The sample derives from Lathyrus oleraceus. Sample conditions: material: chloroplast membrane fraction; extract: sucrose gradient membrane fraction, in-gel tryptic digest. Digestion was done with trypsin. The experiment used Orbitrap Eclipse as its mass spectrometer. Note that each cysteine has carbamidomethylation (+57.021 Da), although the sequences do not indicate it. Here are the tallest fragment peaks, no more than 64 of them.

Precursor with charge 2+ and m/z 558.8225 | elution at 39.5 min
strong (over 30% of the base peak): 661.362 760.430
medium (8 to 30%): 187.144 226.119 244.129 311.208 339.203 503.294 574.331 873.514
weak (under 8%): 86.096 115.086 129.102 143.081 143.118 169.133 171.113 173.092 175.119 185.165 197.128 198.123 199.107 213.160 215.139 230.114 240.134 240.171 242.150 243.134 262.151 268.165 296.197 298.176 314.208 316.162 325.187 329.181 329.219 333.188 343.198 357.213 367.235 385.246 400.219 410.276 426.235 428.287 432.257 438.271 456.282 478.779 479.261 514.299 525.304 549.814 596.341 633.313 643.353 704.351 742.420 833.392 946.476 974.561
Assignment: AATIVSAAVASR (high)
Modifications: none; Precursor error: +0.5 ppm; Share of listed intensity explained: 88%; From protein: Uncharacterized protein (KIW84_066526, A0A9D5ABA5); Organism: Pisum sativum; Measured neutral mass: 1115.630 Da; Stretches of unproven order: none
Labelled peaks:
y_1 175.119
y_2 262.151
y_3 333.188
y_4 432.257
y_5 503.294
y_6 574.331
y_7 661.362
y_8 760.430
y_9 873.514
y_10 974.561
b_2 143.081
b_3 244.129
b_4 357.213
b_5 456.282
y_3-NH3 316.162
y_7-H2O 643.353
y_8-H2O 742.420
y_10-H2O²⁺ 478.779
y_11-H2O²⁺ 514.299
b_3-H2O 226.119
b_4-H2O 339.203
b_5-H2O 438.271
b_6-H2O 525.304
b_7-H2O 596.341
a_2 115.086
a_4 329.219
a_5 428.287
p-H2O²⁺ 549.814
internal AV-CO 143.118
internal AV 171.113
internal AT 173.092
internal IV-CO 185.165
internal TI-CO 187.144
internal TI-H2O 197.128
internal IV 213.160
internal TI 215.139
internal SAA 230.114
internal AAV 242.150
internal TIV-H2O 296.197
internal TIV 314.208
internal VSAA 329.181
internal ATIV 385.246
Imm-L/I 86.096